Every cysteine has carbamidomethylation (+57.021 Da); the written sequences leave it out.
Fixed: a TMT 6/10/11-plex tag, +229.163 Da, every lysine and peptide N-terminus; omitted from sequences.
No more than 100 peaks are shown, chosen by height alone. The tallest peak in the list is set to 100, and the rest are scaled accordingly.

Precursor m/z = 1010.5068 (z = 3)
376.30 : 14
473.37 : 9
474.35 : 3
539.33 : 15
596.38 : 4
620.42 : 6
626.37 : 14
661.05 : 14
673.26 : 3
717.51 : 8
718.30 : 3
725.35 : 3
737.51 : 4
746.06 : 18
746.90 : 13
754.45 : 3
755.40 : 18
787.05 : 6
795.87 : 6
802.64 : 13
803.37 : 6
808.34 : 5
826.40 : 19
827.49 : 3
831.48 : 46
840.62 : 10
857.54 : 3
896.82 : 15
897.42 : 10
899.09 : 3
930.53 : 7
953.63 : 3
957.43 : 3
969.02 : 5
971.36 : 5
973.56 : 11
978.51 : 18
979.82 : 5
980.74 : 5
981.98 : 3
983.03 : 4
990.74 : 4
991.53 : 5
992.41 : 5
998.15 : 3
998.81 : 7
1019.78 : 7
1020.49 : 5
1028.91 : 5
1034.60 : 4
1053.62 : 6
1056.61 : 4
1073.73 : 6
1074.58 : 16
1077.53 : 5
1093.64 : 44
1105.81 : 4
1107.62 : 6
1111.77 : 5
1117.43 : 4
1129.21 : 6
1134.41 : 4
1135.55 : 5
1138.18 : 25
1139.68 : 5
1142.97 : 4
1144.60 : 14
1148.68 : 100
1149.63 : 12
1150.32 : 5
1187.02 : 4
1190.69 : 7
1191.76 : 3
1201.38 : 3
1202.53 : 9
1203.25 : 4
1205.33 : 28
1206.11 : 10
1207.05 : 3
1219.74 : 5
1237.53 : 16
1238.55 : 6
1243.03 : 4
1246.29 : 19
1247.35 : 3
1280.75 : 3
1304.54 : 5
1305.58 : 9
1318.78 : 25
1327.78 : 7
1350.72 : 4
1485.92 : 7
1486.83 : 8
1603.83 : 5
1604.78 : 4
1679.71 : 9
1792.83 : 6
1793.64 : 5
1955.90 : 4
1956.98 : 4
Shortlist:
- SGDLAEQFLDDSTALYTFAESYK [very strong, 99%]
Theoretical neutral mass: 3028.4959 Da
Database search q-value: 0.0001
Organism: Homo sapiens
Observed mass: 3028.499 Da
Order not fixed by the main ion series: S1-Q7, D11-S12, T13-A14
Interpreted peaks: 831.48 -> b14-H2O++, 1093.64 -> b18-H2O++, 1318.78 -> b22-H2O++, 1138.18 -> b19++, 1246.29 -> b21++, 826.40 -> y5+, 978.51 -> b16++, 755.40 -> y4+, 1074.58 -> y7+, 539.33 -> y2+, 896.82 -> b15++, 376.30 -> y1+, 626.37 -> y3+, 973.56 -> y6+, 840.62 -> b14++, 1202.53 -> b20++, 1305.58 -> b10+, 1679.71 -> b14+, 1190.69 -> b9+, 930.53 -> b7+, 1327.78 -> b22++, 1792.83 -> b15+, 1793.64 -> b15+ iso1, 1077.53 -> b8+, 808.34 -> y5-H2O+, 1955.90 -> b16+, 1056.61 -> y7-H2O+, 1956.98 -> b16+ iso1, 1350.72 -> y9+, 827.49 -> y5+ iso1, 754.45 -> b12++, 1191.76 -> b9+ iso1

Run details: Sampled organism(s): Homo sapiens. Sample conditions: fraction: 5. Enzyme: trypsin. Tandem mass spectra were obtained on Orbitrap Fusion Lumos by means of CID fragmentation. Fragment m/z values are accurate only to about 0.5.